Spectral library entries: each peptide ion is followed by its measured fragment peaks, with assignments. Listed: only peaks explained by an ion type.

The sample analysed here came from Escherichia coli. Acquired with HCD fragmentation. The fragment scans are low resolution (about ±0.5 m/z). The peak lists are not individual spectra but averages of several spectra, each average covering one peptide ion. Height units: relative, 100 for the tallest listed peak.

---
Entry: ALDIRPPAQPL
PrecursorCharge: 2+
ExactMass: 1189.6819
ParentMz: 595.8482
masses: [229.22,300.20,410.26,569.41,622.40,778.45,834.51,934.62,962.57,963.59,1006.63,1007.65]
heights: [93,12,14,19,12,19,17,27,100,51,23,14]
ion: ["y2","b3","y4-H2O","b5","y6","y7","b8","a9","b9","b9 iso1","y9","y9 iso1"]
How sure: secure